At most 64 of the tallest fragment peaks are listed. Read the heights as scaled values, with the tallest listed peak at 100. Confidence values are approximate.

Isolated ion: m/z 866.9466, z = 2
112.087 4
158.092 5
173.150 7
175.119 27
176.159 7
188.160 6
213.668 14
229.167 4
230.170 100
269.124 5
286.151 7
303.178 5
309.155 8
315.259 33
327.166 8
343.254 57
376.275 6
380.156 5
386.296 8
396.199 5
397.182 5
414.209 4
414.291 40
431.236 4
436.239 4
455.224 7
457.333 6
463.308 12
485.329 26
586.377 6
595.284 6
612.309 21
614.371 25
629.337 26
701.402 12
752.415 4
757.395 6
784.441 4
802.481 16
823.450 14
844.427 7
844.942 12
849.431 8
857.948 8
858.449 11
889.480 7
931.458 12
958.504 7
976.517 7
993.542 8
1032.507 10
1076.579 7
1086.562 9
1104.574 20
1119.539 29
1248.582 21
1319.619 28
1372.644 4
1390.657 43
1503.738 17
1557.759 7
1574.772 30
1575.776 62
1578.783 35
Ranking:
  [TMT6plex]-LAAESTSSQPTQQR, 0.99
Modified residues: a TMT 6/10/11-plex tag on the N-terminus
Elemental formula: C68[13C]4H122N21[15N]O27
Calculated mass: 1731.8954 Da
Matched intensity: 69%
Cleavages seen: 12 of 13
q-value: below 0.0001
Source protein: Dystrobrevin alpha (DTNA, A0A3Q2HM77)
Residues whose order the peaks leave open: P10-T11
Assignments:
- immonium R-NH3, 112.087
- y1-NH3, 158.092
- y1, 175.119
- whole tag, 230.170
- y2-NH3, 286.151
- y2, 303.178
- internal-QPT-H2O, 309.155
- a1, 315.259
- internal-QPT, 327.166
- b1, 343.254
- a2, 386.296
- y3-NH3, 414.209
- b2, 414.291
- y3, 431.236
- internal-QPTQ, 455.224
- a3, 457.333
- b3, 485.329
- a4, 586.377
- y5-NH3, 612.309
- b4, 614.371
- y5, 629.337
- b5, 701.402
- y6, 757.395
- b6-H2O, 784.441
- y7, 844.427
- precursor-H2O++, 857.948
- precursor-NH3++, 858.449
- b7, 889.480
- y8, 931.458
- b8-H2O, 958.504
- b8, 976.517
- y9, 1032.507
- a9, 1076.579
- b9-H2O, 1086.562
- b9, 1104.574
- y10, 1119.539
- y11, 1248.582
- y12, 1319.619
- y13-H2O, 1372.644
- y13, 1390.657

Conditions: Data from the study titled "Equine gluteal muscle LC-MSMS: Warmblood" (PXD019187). Biological source: Equus caballus. Sample conditions: strain: Warmblood; material: gluteus medius muscle; mixed groups: myofibrillar myopathy and control horses in one TMT10 set; extract: RIPA buffer protein extract, tryptic peptides. Proteins were cut into peptides with trypsin. Data acquired on Q Exactive HF.